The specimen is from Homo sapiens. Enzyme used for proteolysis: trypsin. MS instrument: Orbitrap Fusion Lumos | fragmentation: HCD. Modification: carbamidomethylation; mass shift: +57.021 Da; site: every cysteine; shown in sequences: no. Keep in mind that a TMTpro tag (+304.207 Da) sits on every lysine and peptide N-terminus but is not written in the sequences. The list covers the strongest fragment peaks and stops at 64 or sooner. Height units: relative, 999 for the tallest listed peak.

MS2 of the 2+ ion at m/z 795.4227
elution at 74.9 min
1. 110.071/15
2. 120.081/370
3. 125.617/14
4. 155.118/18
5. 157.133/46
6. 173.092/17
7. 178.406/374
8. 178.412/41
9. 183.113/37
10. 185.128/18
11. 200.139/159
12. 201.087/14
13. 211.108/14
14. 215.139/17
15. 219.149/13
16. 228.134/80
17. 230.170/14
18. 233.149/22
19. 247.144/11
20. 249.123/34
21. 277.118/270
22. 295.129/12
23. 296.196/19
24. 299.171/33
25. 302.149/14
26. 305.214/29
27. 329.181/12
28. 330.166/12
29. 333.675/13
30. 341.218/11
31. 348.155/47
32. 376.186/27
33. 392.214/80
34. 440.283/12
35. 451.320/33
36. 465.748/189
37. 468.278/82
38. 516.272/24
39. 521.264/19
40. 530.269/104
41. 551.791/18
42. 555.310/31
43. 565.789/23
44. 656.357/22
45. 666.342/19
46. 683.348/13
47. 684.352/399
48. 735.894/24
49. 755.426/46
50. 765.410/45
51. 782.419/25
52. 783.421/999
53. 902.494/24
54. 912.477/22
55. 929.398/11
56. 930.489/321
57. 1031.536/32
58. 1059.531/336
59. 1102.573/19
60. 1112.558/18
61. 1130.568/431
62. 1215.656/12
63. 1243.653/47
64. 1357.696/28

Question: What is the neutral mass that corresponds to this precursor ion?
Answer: From (m/z − 1.00728) × 2 we get 1588.831 Da.

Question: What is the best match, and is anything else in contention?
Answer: YSEVFEAINIT
Conf.: very strong, 99%
Other candidates: none

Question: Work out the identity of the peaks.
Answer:
120.081 → imm(F)
157.133 → internal AI-CO
173.092 → internal EA-CO
185.128 → internal AI
200.139 → internal IN-CO
201.087 → internal EA
215.139 → y2-H2O
219.149 → internal VF-CO
228.134 → internal IN
233.149 → y2
247.144 → internal VF
249.123 → internal FE-CO
277.118 → internal FE
299.171 → internal AIN
305.214 → cleaved tag
329.181 → y3-H2O
330.166 → y3-NH3
341.218 → internal INI
348.155 → internal FEA
376.186 → internal EVF
440.283 → a1
468.278 → b1
555.310 → b2
656.357 → a3
666.342 → b3-H2O
684.352 → b3
755.426 → a4
765.410 → b4-H2O
783.421 → b4
902.494 → a5
912.477 → b5-H2O
930.489 → b5
1031.536 → a6
1059.531 → b6
1102.573 → a7
1112.558 → b7-H2O
1130.568 → b7
1215.656 → a8
1243.653 → b8
1357.696 → b9

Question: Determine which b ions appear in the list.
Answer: b1, b2, b3, b4, b5, b6, b7, b8 and b9.

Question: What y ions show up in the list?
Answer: y2.